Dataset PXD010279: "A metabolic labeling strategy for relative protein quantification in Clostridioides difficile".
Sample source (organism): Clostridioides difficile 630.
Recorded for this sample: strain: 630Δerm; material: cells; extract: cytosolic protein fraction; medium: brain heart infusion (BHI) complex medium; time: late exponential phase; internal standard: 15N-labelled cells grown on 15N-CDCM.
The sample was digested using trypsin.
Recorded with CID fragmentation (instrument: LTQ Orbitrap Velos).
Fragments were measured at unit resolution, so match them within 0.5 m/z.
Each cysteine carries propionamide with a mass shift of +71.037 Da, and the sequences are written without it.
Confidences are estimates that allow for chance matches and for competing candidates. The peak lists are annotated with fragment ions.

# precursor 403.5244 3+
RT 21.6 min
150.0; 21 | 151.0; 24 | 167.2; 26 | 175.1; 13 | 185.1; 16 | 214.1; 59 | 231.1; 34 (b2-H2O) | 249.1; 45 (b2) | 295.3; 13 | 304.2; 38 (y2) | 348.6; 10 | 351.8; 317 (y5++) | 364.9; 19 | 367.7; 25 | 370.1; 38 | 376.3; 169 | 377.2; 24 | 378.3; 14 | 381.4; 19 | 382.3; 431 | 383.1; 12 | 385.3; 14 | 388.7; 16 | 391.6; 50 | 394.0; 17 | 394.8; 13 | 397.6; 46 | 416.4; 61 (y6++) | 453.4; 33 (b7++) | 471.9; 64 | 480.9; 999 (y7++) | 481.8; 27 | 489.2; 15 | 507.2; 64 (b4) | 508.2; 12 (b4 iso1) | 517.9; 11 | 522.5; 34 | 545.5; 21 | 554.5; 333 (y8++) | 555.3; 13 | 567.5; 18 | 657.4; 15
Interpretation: TM(ox)EELREER (prob. 99%)
Mods: oxidation on M2; Chemical formula: C47H81N15O20S; Calculated mass: 1207.5503 Da; Mass error: +0.9 ppm; Source protein: Trigger factor (tig, Q180E9); Order taken from the database: L5-E7, E8-R9